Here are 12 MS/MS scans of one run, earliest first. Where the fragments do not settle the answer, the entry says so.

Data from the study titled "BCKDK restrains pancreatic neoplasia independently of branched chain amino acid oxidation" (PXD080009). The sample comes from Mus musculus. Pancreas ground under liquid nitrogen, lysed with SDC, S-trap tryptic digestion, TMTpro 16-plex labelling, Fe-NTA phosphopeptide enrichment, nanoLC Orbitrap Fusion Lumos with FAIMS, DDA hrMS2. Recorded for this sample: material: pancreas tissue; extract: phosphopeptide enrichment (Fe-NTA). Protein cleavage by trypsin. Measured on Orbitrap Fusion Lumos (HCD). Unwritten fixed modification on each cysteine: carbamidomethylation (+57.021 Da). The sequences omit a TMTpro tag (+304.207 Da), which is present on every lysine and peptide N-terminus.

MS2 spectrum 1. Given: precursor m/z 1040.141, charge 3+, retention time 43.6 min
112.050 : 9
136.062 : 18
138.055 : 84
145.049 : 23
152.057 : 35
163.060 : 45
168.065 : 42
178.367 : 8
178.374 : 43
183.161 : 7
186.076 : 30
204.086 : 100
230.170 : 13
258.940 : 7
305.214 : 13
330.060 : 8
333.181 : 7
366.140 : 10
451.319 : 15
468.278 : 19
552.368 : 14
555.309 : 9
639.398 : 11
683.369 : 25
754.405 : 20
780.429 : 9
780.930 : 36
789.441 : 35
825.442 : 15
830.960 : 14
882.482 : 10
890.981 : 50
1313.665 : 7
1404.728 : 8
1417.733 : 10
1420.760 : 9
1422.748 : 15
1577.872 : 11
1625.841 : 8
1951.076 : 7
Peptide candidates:
1) YSQAAN[Glycan:HexNAc2Hex7]STK, 0.90
Molecular formula: C114[13C]14H210N16[15N]4O67
Intensity explained: 59%
Protein: ERO1-like protein beta (Ero1b, Q8R2E9)
Protein positions: 117-125
Organism: Mus musculus
Identified fragments:
451.319: y1
552.368: y2
639.398: y3
468.278: b1
555.309: b2
683.369: b3
754.405: b4
825.442: b5
138.055: HexNAc fragment
168.065: HexNAc-2H2O
186.076: HexNAc-H2O
204.086: HexNAc
366.140: HexHexNAc
789.441: Y0 2+
890.981: Y1 2+
1577.872: Y0
305.214: tag ion

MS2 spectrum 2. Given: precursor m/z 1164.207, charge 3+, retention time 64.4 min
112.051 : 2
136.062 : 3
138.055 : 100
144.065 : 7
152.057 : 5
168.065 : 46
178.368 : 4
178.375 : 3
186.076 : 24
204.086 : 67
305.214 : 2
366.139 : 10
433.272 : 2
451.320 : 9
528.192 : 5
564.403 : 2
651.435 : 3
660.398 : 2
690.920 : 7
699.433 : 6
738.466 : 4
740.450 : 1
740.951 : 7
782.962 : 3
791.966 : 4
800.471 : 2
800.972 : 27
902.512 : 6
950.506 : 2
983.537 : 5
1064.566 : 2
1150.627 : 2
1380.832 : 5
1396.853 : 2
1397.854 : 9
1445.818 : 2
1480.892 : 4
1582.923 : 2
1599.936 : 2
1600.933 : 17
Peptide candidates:
1) QN[Glycan:HexNAc4Hex7Fuc1]LSSIK, 0.90
Molecular formula: C129[13C]14H242N16[15N]4O77
Intensity explained: 85%
Protein: Carboxypeptidase B (Cpb1, B2RS76)
Protein positions: 290-296
Organism: Mus musculus
Identified fragments:
451.320: y1
564.403: y2
651.435: y3
738.466: y4
433.272: b1
660.398: b3
138.055: HexNAc fragment
144.065: HexNAc fragment
168.065: HexNAc-2H2O
186.076: HexNAc-H2O
204.086: HexNAc
366.139: HexHexNAc
528.192: Hex2HexNAc
699.433: Y0 2+
800.972: Y1 2+
902.512: Y2 2+
983.537: Y3 2+
1064.566: Y4 2+
1397.854: Y0
1600.933: Y1
305.214: tag ion

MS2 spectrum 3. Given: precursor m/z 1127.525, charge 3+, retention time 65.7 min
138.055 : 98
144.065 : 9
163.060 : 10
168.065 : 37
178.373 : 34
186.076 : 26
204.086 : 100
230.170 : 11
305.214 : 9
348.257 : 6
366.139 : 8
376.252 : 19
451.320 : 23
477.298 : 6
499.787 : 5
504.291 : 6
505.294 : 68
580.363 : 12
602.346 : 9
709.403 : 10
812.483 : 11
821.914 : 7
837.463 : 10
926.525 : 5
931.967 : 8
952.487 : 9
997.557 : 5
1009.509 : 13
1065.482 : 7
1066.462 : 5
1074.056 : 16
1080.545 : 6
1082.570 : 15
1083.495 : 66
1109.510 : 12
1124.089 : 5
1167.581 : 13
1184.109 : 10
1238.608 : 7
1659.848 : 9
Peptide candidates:
1) AEPPLN[Glycan:HexNAc2Hex5]ASAGDQEEK, 0.90
Molecular formula: C126[13C]14H228N22[15N]4O68
Intensity explained: 75%
Protein: Hypoxia up-regulated protein 1 (Hyou1, Q9JKR6)
Protein positions: 926-940
Organism: Mus musculus
Identified fragments:
451.320: y1
580.363: y2
709.403: y3
837.463: y4
952.487: y5
1009.509: y6
1080.545: y7
1167.581: y8
1238.608: y9
1659.848: y13
376.252: b1
505.294: b2
602.346: b3
812.483: b5
926.525: b6
997.557: b7
821.914: y13-NH3 2+
348.257: a1
477.298: a2
138.055: HexNAc fragment
144.065: HexNAc fragment
168.065: HexNAc-2H2O
186.076: HexNAc-H2O
204.086: HexNAc
366.139: HexHexNAc
1082.570: Y0 2+
1184.109: Y1 2+
305.214: tag ion

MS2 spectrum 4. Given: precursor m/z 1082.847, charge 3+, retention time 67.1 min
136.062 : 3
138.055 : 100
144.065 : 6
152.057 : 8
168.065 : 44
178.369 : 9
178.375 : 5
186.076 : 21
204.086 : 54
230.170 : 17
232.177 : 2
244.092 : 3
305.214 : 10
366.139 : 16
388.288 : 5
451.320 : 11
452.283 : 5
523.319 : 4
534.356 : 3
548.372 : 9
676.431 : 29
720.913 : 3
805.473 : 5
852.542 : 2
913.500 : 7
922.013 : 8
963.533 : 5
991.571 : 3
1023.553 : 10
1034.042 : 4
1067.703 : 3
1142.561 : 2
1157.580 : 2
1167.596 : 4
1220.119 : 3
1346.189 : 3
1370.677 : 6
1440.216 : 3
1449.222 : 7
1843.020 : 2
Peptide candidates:
1) FANNTSVEPQK, glycosylated (about 1404 Da of glycan, composition uncertain), 0.90
Identified fragments:
451.320: y1
676.431: y3
805.473: y4
991.571: y6
452.283: b1
523.319: b2
1167.596: b8
138.055: HexNAc fragment
144.065: HexNAc fragment
168.065: HexNAc-2H2O
186.076: HexNAc-H2O
204.086: HexNAc
366.139: HexHexNAc
922.013: Y0 2+
1023.553: Y1 2+
1843.020: Y0
305.214: tag ion

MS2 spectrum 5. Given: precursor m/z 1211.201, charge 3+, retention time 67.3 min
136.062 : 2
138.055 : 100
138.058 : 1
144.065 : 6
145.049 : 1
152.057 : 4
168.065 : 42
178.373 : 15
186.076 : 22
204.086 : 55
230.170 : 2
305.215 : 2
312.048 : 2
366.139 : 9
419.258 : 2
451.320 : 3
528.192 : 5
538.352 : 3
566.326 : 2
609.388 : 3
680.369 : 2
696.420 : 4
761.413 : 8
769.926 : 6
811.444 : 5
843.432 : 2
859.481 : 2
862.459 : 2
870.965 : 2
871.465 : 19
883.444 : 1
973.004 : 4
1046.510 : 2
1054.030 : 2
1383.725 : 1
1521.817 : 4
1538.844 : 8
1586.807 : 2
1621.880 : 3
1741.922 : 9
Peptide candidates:
1) NFNYSASK, glycosylated (about 2093 Da of glycan, composition uncertain), 0.90
Identified fragments:
451.320: y1
538.352: y2
609.388: y3
696.420: y4
859.481: y5
419.258: b1
566.326: b2
680.369: b3
843.432: b4
138.055: HexNAc fragment
144.065: HexNAc fragment
168.065: HexNAc-2H2O
186.076: HexNAc-H2O
204.086: HexNAc
366.139: HexHexNAc
528.192: Hex2HexNAc
769.926: Y0 2+
871.465: Y1 2+
973.004: Y2 2+
1054.030: Y3 2+
1538.844: Y0
1741.922: Y1
305.215: tag ion

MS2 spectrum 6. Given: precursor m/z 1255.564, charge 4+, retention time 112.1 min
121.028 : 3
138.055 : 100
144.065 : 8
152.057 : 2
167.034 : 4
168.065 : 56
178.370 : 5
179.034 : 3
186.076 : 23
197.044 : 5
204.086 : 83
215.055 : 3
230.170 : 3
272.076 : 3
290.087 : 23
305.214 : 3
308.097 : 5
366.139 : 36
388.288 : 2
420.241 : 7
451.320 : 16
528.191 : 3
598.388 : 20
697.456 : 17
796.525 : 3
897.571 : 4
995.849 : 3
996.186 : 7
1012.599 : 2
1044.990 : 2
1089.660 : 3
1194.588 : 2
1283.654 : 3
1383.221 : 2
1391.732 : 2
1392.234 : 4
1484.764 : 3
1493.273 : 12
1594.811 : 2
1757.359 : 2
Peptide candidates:
1) DYRPSAGN[Glycan:HexNAc4Hex5NeuGc2]NSLYQDTVVFK, 0.90
Molecular formula: C196[13C]14H330N34[15N]4O101
Intensity explained: 90%
Identified fragments:
451.320: y1
598.388: y2
697.456: y3
796.525: y4
897.571: y5
1012.599: y6
420.241: b1
138.055: HexNAc fragment
144.065: HexNAc fragment
168.065: HexNAc-2H2O
186.076: HexNAc-H2O
204.086: HexNAc
290.087: NeuGc-H2O
308.097: NeuGc
366.139: HexHexNAc
528.191: Hex2HexNAc
995.849: Y1 3+
1391.732: Y0 2+
1493.273: Y1 2+
1594.811: Y2 2+
305.214: tag ion
996.186: Y1 3+ isotope
1392.234: Y0 2+ isotope

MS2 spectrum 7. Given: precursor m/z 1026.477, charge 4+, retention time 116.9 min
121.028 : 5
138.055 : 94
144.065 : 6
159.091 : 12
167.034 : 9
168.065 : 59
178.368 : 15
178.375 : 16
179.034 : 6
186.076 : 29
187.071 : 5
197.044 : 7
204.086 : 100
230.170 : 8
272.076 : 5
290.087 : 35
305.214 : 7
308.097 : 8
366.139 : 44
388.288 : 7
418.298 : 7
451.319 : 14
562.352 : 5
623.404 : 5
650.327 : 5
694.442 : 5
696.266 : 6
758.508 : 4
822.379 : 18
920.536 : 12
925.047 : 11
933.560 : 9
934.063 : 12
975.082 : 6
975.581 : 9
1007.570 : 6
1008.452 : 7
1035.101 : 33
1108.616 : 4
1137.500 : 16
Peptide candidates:
1) LLN[Glycan:HexNAc4Hex5NeuGc2]LTSPEATAK, 0.90
Molecular formula: C155[13C]14H282N22[15N]4O88
Intensity explained: 73%
Protein: Ectonucleoside triphosphate diphosphohydrolase 2 (Entpd2, O55026)
Protein positions: 127-138
Organism: Mus musculus
Identified fragments:
451.319: y1
623.404: y3
694.442: y4
920.536: y6
1007.570: y7
1108.616: y8
418.298: b1
758.508: b4
138.055: HexNAc fragment
144.065: HexNAc fragment
168.065: HexNAc-2H2O
186.076: HexNAc-H2O
204.086: HexNAc
290.087: NeuGc-H2O
308.097: NeuGc
366.139: HexHexNAc
933.560: Y0 2+
1035.101: Y1 2+
305.214: tag ion
934.063: Y0 2+ isotope

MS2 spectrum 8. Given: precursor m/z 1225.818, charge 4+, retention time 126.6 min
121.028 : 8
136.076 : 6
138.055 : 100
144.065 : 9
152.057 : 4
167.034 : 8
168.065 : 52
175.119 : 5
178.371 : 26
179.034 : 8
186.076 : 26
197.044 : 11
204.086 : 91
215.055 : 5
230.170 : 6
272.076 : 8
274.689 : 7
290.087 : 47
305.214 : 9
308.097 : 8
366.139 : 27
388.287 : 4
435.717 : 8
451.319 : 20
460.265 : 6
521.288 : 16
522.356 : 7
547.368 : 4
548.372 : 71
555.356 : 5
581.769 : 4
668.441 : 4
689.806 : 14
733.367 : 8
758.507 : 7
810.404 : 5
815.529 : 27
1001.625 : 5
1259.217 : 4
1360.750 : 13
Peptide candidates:
1) LHINYNNLTESVGPLPK plus an N-glycan near 2383 Da; its composition is open, 0.90
Identified fragments:
451.319: y1
548.372: y2
274.689: y2 2+
758.507: y4
815.529: y5
1001.625: y7
555.356: b2
668.441: b3
521.288: b6-H2O 2+
138.055: HexNAc fragment
144.065: HexNAc fragment
168.065: HexNAc-2H2O
186.076: HexNAc-H2O
204.086: HexNAc
290.087: NeuGc-H2O
308.097: NeuGc
366.139: HexHexNAc
1259.217: Y0 2+
1360.750: Y1 2+
136.076: imm Y
305.214: tag ion

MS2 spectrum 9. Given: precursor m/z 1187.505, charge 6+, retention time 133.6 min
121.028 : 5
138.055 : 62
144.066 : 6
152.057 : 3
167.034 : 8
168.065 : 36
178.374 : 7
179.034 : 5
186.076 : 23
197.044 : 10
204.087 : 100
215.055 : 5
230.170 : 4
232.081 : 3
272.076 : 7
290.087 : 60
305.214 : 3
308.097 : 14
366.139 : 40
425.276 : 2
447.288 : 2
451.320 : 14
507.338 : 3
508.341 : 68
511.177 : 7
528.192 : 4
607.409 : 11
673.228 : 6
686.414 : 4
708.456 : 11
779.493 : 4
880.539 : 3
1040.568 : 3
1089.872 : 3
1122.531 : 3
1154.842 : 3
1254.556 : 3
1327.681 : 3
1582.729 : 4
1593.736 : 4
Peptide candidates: not identified

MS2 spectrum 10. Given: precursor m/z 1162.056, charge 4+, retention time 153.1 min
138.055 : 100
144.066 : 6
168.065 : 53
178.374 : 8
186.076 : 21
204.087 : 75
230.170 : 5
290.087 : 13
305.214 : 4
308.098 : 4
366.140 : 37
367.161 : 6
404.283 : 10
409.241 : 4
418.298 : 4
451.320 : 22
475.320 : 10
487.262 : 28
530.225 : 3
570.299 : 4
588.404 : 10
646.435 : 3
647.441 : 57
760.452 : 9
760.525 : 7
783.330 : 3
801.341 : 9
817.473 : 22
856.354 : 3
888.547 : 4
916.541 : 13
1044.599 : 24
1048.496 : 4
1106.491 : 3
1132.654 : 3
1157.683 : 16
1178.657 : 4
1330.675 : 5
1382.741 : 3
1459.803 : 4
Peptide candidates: unknown

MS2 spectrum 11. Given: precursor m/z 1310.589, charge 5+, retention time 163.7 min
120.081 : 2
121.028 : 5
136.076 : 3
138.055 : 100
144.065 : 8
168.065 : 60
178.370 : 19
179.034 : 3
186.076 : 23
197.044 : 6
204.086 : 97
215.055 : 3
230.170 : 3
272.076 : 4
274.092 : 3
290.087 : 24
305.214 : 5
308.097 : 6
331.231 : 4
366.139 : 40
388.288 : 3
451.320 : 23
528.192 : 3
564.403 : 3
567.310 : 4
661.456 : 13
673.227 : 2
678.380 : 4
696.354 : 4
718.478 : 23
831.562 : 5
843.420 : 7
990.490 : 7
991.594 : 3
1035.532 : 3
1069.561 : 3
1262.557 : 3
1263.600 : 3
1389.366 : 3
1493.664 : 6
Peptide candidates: no reliable match

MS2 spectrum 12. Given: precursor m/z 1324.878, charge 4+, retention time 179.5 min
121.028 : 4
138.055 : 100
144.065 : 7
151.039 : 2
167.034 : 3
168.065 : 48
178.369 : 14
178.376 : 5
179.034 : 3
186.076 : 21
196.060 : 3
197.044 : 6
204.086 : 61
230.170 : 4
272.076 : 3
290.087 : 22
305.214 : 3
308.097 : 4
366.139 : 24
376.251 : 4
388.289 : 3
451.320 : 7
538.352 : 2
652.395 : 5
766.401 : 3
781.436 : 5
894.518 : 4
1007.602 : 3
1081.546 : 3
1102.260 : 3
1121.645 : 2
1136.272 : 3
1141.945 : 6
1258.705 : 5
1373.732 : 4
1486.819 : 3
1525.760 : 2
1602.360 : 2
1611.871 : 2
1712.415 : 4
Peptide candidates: unassigned